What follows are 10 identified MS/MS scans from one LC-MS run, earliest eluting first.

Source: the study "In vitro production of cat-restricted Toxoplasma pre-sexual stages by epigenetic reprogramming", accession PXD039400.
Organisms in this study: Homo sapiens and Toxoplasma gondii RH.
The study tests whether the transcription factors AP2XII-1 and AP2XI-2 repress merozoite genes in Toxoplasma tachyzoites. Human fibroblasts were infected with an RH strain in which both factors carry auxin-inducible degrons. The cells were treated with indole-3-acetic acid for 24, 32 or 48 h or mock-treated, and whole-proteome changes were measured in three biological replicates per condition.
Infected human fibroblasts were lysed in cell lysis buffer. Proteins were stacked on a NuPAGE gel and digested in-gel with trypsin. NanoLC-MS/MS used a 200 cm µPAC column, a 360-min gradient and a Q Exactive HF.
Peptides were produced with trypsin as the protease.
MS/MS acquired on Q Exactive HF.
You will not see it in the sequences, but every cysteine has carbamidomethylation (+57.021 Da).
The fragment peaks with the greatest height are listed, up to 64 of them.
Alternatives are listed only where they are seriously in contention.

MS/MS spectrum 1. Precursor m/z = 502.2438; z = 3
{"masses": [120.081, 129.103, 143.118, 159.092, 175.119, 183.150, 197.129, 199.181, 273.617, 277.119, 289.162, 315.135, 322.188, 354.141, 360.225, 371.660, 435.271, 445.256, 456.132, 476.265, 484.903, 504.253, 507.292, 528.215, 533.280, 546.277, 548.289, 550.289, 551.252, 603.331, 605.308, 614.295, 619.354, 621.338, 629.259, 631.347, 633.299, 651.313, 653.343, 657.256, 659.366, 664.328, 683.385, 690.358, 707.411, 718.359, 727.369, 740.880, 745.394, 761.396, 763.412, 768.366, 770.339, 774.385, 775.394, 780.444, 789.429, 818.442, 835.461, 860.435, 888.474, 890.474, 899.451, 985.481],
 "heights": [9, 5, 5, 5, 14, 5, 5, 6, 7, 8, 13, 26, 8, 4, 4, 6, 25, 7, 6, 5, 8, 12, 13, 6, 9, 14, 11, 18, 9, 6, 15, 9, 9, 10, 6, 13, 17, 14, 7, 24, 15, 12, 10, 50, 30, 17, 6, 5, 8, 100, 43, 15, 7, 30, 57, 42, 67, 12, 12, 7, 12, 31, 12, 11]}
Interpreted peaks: 120.081 -> Imm-F, 175.119 -> y1, 322.188 -> y2, 435.271 -> y3, 528.215 -> b4, 533.280 -> y4-NH3, 550.289 -> y4, 603.331 -> y5-H2O, 621.338 -> y5, 629.259 -> a5, 657.256 -> b5, 718.359 -> y6-NH3, 770.339 -> b6
Interpretation: ARFEELNADLFR, carrying an aluminium ion in place of three protons (+23.958 Da) at an undetermined site
Conf.: 90%

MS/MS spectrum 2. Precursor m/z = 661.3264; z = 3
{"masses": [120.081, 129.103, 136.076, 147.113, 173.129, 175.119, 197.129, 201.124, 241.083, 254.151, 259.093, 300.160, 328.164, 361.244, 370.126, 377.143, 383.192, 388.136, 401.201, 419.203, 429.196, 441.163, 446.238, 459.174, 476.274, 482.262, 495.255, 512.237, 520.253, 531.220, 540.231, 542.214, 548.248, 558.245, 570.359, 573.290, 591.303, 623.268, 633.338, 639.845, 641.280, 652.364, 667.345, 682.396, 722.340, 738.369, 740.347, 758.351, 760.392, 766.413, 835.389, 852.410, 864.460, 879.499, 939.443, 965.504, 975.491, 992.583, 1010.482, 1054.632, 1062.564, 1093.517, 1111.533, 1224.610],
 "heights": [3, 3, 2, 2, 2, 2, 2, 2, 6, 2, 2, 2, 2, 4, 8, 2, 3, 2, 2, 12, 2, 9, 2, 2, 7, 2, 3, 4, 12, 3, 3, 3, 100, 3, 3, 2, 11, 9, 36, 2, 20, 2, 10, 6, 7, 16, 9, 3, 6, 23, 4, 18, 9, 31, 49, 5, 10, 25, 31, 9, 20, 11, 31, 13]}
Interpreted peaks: 120.081 -> Imm-F, 129.103 -> y1-H2O, 147.113 -> y1, 173.129 -> int VT-CO, 201.124 -> int VT, 241.083 -> b2-H2O, 259.093 -> b2, 361.244 -> y3, 370.126 -> b3-H2O, 388.136 -> b3, 401.201 -> int EAVT, 441.163 -> b4-H2O, 459.174 -> b4, 476.274 -> y4, 540.231 -> b5-H2O, 558.245 -> b5, 573.290 -> y5-H2O, 591.303 -> y5, 641.280 -> b6-H2O, 738.369 -> y6, 740.347 -> b7-H2O, 758.351 -> b7, 835.389 -> y7-NH3, 852.410 -> y7, 939.443 -> y8, 1010.482 -> y9, 1093.517 -> y10-H2O, 1111.533 -> y10, 1224.610 -> y11
Interpretation: EEEAVTVLTASNFDDTLK
Conf.: 99%

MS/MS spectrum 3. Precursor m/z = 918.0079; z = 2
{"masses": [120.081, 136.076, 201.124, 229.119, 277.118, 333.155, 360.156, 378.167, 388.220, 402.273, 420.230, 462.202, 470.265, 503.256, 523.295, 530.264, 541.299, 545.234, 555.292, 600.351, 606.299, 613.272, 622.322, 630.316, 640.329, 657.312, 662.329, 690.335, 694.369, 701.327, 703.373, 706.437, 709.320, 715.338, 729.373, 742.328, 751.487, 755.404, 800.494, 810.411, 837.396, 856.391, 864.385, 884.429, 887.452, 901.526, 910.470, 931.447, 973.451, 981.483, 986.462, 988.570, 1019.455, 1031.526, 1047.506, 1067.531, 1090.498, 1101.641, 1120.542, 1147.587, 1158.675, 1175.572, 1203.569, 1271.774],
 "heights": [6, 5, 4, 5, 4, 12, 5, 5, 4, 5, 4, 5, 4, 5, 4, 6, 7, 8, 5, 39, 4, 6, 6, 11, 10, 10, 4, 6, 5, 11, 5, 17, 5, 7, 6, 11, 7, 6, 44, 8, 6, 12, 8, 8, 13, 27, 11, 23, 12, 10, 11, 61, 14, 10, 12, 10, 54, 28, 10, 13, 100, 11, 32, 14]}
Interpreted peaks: 120.081 -> Imm-F, 333.155 -> b3, 360.156 -> int FET-H2O, 378.167 -> int FET, 402.273 -> y4, 462.202 -> b4, 470.265 -> int PTSLA, 541.299 -> int PTSLAA, 545.234 -> b5-H2O, 715.338 -> b7-H2O, 800.494 -> y8, 901.526 -> y9, 988.570 -> y10, 1101.641 -> y11, 1158.675 -> y12, 1271.774 -> y13
Interpretation: NAFETLGLSTPTSLAAIK selected as M+1
Conf.: 99%

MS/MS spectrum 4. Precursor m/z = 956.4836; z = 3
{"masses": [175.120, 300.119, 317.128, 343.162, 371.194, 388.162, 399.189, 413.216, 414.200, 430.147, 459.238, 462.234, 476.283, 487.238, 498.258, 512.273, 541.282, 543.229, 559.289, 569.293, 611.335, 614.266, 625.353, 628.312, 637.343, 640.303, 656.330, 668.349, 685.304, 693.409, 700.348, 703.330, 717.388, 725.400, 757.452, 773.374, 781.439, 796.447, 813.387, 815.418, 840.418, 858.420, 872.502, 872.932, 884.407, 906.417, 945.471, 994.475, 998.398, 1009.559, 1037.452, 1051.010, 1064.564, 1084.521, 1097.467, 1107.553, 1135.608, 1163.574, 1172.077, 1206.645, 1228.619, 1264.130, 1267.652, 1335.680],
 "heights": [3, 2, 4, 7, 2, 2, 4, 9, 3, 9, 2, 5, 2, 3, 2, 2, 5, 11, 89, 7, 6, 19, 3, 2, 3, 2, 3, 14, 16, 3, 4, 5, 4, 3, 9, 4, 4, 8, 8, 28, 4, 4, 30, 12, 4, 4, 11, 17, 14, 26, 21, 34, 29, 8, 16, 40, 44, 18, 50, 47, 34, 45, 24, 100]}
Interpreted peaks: 175.120 -> y1, 317.128 -> b3, 459.238 -> a5, 476.283 -> y4, 487.238 -> b5, 668.349 -> y11++, 700.348 -> b7, 840.418 -> b9-H2O, 858.420 -> b9, 872.502 -> y7, 945.471 -> y16-NH3++, 1009.559 -> y8, 1107.553 -> y9-NH3, 1335.680 -> y11
Interpretation: GVCVAVNSATDLTELPNDHPWLLTSR selected as M+2
Conf.: 90%

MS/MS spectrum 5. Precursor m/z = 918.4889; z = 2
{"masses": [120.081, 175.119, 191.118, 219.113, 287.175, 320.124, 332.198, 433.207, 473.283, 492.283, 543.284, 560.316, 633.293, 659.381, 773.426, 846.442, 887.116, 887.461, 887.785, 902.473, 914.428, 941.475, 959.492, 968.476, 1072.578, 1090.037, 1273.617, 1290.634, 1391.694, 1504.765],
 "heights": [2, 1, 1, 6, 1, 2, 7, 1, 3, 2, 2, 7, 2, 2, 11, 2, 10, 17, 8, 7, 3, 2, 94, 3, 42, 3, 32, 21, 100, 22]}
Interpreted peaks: 120.081 -> Imm-F, 175.119 -> y1, 191.118 -> a2, 219.113 -> b2, 320.124 -> int TW[Dioxidation], 332.198 -> b3, 433.207 -> int ITW[Dioxidation], 473.283 -> y4, 543.284 -> y5-NH3, 560.316 -> y5, 659.381 -> y6, 773.426 -> y7, 902.473 -> y8, 941.475 -> y9-H2O, 959.492 -> y9, 1072.578 -> y10, 1273.617 -> y11-NH3, 1290.634 -> y11, 1391.694 -> y12, 1504.765 -> y13
Interpretation: FALITW[Dioxidation]IGENVSGLQR
Conf.: 90%

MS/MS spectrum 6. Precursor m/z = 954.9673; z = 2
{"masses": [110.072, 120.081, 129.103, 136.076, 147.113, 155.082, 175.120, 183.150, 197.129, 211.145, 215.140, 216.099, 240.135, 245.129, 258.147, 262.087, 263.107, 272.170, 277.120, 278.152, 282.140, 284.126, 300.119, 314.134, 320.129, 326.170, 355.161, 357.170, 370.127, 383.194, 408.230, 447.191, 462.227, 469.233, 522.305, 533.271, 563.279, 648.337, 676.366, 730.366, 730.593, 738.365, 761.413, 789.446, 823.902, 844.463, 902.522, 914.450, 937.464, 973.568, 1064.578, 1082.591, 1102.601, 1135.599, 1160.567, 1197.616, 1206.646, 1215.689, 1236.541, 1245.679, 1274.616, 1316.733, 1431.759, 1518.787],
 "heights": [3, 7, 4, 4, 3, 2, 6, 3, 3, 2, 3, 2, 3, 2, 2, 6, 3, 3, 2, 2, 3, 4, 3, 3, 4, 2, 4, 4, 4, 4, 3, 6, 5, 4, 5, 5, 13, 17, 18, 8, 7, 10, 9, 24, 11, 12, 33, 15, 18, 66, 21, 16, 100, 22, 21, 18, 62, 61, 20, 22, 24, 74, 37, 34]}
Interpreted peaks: 175.120 -> y1, 197.129 -> int TL-H2O, 215.140 -> int TL, 262.087 -> b2, 462.227 -> y4, 563.279 -> y5, 676.366 -> y6, 789.446 -> y7, 902.522 -> y8, 973.568 -> y9, 1102.601 -> y10, 1215.689 -> y11, 1316.733 -> y12, 1431.759 -> y13, 1518.787 -> y14
Interpretation: TCESDTLEALLLTASER
Conf.: 99%

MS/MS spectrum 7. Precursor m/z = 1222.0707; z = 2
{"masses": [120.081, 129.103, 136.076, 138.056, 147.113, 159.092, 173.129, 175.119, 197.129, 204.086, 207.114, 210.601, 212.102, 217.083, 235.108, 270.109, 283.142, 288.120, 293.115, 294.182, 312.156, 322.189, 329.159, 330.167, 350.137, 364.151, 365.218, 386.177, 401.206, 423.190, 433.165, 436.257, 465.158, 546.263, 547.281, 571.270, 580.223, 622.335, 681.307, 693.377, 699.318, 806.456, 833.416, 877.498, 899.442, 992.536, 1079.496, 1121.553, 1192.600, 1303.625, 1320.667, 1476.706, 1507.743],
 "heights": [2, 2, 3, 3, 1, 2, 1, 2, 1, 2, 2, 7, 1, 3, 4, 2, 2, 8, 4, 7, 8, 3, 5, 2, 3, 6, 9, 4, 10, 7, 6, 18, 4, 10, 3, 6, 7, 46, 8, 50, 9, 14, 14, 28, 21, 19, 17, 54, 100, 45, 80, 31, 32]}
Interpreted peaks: 120.081 -> Imm-F, 129.103 -> y1-H2O, 136.076 -> Imm-Y, 147.113 -> y1, 159.092 -> Imm-W, 173.129 -> a2, 207.114 -> int AY-CO, 217.083 -> int SE, 235.108 -> int AY, 270.109 -> int SEA-H2O, 288.120 -> int SEA, 293.115 -> int YE, 294.182 -> y2, 312.156 -> b3-H2O, 330.167 -> b3, 350.137 -> int YEG, 364.151 -> int EAY, 365.218 -> y3, 401.206 -> b4, 436.257 -> y4, 546.263 -> b5-H2O, 622.335 -> y5, 693.377 -> y6, 806.456 -> y7, 877.498 -> y8, 992.536 -> y9, 1121.553 -> y10, 1192.600 -> y11, 1303.625 -> y12-NH3, 1320.667 -> y12
Interpretation: LSEAYEGDAWQAEDALAWAAFK selected as M+1
Conf.: 99%

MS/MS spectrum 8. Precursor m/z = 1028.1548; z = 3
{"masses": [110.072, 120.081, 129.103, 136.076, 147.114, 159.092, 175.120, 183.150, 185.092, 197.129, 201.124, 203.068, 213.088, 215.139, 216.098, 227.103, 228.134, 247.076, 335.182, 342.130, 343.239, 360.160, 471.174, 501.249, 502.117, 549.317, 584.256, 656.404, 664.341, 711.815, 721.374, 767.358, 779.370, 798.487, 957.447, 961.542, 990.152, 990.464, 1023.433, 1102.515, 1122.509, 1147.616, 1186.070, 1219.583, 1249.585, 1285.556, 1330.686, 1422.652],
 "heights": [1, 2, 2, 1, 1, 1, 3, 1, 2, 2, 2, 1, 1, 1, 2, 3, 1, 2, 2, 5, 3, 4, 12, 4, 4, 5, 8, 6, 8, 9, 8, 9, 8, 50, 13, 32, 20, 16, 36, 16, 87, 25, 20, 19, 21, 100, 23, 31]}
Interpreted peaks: 110.072 -> Imm-H, 120.081 -> Imm-F, 136.076 -> Imm-Y, 175.120 -> y1, 185.092 -> a2, 201.124 -> int LS, 213.088 -> b2, 216.098 -> int SQ, 227.103 -> int PE, 228.134 -> int NL, 342.130 -> b3, 471.174 -> b4, 549.317 -> y4, 584.256 -> b5, 664.341 -> y5, 711.815 -> y11++, 779.370 -> y6, 1023.433 -> y8, 1122.509 -> y9, 1249.585 -> y20++, 1285.556 -> y10, 1422.652 -> y11
Interpretation: DPEELKEVYDLLSQHYVEDDDNLFR selected as M+1
Conf.: 99%

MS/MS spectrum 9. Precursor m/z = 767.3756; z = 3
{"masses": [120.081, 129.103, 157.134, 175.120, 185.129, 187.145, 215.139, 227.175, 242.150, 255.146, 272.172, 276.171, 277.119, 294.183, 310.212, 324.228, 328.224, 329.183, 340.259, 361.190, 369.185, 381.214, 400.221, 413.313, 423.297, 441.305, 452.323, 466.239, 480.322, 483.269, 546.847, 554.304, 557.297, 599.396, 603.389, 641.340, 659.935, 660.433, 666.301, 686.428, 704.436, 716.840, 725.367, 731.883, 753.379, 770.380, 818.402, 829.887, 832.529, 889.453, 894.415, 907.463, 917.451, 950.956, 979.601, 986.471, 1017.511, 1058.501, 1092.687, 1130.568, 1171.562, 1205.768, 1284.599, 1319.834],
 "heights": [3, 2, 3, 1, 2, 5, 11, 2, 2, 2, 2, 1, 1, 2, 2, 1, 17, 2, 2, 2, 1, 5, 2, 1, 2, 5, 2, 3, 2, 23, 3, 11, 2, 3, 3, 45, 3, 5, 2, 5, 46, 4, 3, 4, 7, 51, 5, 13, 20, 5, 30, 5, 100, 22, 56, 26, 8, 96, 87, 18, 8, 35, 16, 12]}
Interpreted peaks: 120.081 -> Imm-F, 157.134 -> a2, 175.120 -> y1, 185.129 -> b2, 187.145 -> int TI-CO, 215.139 -> int TI, 242.150 -> b3, 255.146 -> y2-NH3, 272.172 -> y2, 277.119 -> int FE, 329.183 -> b4, 361.190 -> int NVF, 369.185 -> y3-NH3, 400.221 -> b5, 466.239 -> y4-NH3, 483.269 -> y4, 554.304 -> y5, 641.340 -> y6, 770.380 -> y7, 829.887 -> y14++, 894.415 -> y15++, 917.451 -> y8, 950.956 -> y16++, 986.471 -> y17++, 1058.501 -> y19++, 1130.568 -> y10, 1284.599 -> b12
Interpretation: ALGSAIEYTIENVFESAPNPR and a sodium ion in place of a proton (+21.982 Da), position not fixed by the fragments
Conf.: 90%

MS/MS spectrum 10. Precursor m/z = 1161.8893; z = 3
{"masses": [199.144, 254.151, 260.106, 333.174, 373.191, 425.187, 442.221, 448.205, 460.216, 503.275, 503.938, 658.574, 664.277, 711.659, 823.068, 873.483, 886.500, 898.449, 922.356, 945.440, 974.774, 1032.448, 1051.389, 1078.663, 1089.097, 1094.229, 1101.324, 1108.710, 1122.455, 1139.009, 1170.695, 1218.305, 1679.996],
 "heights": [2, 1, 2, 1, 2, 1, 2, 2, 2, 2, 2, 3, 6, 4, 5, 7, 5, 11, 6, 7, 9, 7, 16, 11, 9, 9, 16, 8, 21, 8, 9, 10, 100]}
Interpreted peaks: 199.144 -> b2, 333.174 -> y3, 373.191 -> int QML, 448.205 -> y4, 664.277 -> y6, 922.356 -> y8, 1051.389 -> y9, 1122.455 -> y10, 1170.695 -> b12
Interpretation: VVVPALLHAAAQMLEQAAEDSSQAEEETDDGEK selected as M+2
Conf.: 90%